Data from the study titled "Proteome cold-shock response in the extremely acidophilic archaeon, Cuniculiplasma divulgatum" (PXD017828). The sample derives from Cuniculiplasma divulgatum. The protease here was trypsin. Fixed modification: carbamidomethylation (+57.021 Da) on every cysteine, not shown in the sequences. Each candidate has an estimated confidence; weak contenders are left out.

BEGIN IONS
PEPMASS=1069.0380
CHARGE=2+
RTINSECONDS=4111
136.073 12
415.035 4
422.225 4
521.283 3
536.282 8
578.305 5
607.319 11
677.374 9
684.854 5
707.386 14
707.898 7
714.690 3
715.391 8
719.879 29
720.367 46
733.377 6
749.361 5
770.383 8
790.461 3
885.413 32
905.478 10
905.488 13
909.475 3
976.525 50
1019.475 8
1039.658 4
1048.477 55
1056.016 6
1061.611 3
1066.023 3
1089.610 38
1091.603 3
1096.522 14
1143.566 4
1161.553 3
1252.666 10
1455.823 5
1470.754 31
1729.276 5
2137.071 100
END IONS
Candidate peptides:
1. VANHVGVIDALYDYANFQK | 0.99
Elemental formula: C98H145N25O29; Theoretical neutral mass: 2136.0640 Da; Intensity explained: 61%; Source protein: Vitamin B12-dependent ribonucleotide reductase (CPM_1941, A0A1N5WV52); Residues: 144-162; Taxon: Cuniculiplasma divulgatum; Measured neutral mass: 2136.061 Da; Stretches of unproven order: V1-V5, N16-K19
Annotated peaks:
2137.071 precursor
1048.477 y_8
976.525 b_10
1089.610 b_11
885.413 y_7
905.488 b_9
607.319 y_5
1252.666 b_12
677.374 b_7
770.383 y_6
536.282 y_4
578.305 b_6
1143.566 y_9-H2O
521.283 b_5
1061.611 a_11
790.461 b_8
1161.553 y_9